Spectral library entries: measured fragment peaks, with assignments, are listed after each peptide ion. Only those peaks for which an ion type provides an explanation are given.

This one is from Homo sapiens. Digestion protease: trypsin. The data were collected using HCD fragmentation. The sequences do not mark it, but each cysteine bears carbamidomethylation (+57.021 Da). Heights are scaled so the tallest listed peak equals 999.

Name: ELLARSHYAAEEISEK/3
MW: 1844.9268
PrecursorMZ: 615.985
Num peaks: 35
102.0554 207 a1
110.0717 273 immonium H
129.1026 483 y1-H2O
130.0866 306 y1-NH3
136.0759 960 immonium Y
147.1130 473 y1
201.1231 120 IS internal
215.1393 999 a2
243.1340 309 b2
258.1433 132 y2-H2O
276.1552 128 y2
363.1880 380 y3
395.2220 359 b7-H2O++
404.2280 294 b7++
476.2725 236 y4
476.7539 193 b8-H2O++
485.7600 341 b8++
512.2732 186 b9-H2O++
521.2791 249 b9++
605.3160 153 y5
609.9802 843 parent-H2O+++
612.3161 135 b11-H2O++
621.3201 201 b11++
676.8353 209 b12-H2O++
685.8391 297 b12++
686.3415 303 b12++ isotope
710.3476 120 y12++
734.3590 208 y6
745.8648 420 y13++
789.4388 330 b7-H2O
802.4080 938 y14++
805.3946 584 y7
807.4485 467 b7
876.4318 628 y8
1039.4960 211 y9
Chance of being right: 99%

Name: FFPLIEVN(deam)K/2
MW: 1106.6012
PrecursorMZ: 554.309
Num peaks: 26
120.0810 869 immonium F
129.1025 53 y1-H2O
130.0862 31 y1-NH3
147.1127 72 y1
183.1493 231 PL-CO internal
211.1442 237 PL internal
243.1338 43 IE internal
262.1388 53 y2
267.1491 782 a2
295.1440 122 b2
324.2274 63 PLI internal
342.2015 23 IEV internal
356.2177 32 LIE internal
361.2078 84 y3
407.2394 722 y7++
453.2703 196 PLIE internal
457.2291 20 IEVN(deam) internal
472.2402 43 y4-H2O
480.7740 20 y8++
490.2509 135 y4
552.3395 95 PLIEV internal
603.3354 371 y5
667.3666 103 PLIEVN(deam) internal
716.4191 222 y6
795.4627 20 y7-H2O
813.4717 999 y7
Chance of being right: 99%

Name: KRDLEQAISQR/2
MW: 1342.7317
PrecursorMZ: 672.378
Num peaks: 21
158.0935 63 y1-NH3
175.1201 421 y1
216.0995 61 SQ internal
268.1788 58 b2-NH3
285.2050 165 b2
303.1794 44 y2
373.1866 69 y3-NH3
390.2114 68 y3
400.2319 178 b3
574.3355 54 y5
608.3350 218 y10++
642.3613 368 b5
663.3746 209 parent-H2O++
663.8641 999 parent-NH3++
702.3893 293 y6
831.4399 57 y7
944.5198 194 y8
954.5397 258 b8
1041.5649 74 b9
1059.5536 436 y9
1169.6361 185 b10
Chance of being right: 99%